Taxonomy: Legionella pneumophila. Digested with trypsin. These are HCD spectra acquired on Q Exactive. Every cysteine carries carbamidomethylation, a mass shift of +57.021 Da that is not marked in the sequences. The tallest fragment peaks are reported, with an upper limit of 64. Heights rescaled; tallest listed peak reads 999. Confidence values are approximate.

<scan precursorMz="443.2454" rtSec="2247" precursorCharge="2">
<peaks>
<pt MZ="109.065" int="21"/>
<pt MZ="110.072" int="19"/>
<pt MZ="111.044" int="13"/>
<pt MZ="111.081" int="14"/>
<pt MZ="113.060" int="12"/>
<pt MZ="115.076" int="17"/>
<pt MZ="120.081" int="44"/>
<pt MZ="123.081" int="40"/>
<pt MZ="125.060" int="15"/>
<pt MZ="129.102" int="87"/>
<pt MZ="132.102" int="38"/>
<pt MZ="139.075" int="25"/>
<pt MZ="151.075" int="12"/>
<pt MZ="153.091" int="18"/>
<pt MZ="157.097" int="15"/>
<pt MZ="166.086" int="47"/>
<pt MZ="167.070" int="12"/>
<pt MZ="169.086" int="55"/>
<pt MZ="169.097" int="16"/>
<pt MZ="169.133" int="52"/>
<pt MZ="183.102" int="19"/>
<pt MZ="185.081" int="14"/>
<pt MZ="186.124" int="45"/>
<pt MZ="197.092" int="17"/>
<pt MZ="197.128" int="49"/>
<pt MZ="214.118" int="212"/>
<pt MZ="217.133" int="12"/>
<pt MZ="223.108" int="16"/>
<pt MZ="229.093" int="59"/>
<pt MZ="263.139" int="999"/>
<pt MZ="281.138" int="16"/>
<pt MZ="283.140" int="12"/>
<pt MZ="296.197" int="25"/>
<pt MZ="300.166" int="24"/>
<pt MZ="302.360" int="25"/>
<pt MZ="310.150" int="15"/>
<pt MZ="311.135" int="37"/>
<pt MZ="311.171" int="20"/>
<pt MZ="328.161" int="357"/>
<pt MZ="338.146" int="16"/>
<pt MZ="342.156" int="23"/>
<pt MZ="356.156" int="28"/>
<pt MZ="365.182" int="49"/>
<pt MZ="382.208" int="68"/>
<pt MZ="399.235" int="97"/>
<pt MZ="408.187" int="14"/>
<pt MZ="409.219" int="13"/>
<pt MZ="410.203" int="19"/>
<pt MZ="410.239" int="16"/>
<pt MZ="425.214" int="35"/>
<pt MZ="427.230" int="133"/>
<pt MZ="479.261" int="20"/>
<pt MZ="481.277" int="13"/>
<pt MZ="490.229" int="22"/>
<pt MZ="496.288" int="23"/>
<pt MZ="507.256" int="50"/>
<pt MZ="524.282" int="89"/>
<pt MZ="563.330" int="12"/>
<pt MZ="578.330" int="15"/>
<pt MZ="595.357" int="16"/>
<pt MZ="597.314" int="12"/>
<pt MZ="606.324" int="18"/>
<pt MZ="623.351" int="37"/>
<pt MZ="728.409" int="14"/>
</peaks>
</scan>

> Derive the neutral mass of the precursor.
Take the m/z, subtract 1.00728, multiply what remains by 2, and you get 884.476 Da.

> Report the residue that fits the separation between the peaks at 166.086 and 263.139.
The distance between the peaks is 97.053, which fits the residue mass of proline (P), 97.053.

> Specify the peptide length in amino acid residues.
The peptide has 8 residues.

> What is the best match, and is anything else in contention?
VNNVPVPF (0.98)

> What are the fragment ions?
120.081 (F immonium), 166.086 (y1), 169.133 (int(VP-CO)), 186.124 (a2), 197.092 (b2-NH3), 197.128 (int(VP)), 214.118 (b2), 229.093 (int(NN)), 263.139 (y2), 296.197 (int(VPV)), 300.166 (a3), 310.150 (b3-H2O), 311.135 (b3-NH3), 311.171 (int(NVP)), 328.161 (b3), 399.235 (a4), 409.219 (b4-H2O), 410.203 (b4-NH3), 410.239 (int(NVPV)), 425.214 (int(NNVP)), 427.230 (b4), 496.288 (a5), 507.256 (b5-NH3), 524.282 (b5), 595.357 (a6), 606.324 (b6-NH3), 623.351 (b6)

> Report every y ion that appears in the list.
y1 and y2.

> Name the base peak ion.
The signal at m/z 263.139 is annotated y2: the last 2 residues (PF), charge 1+.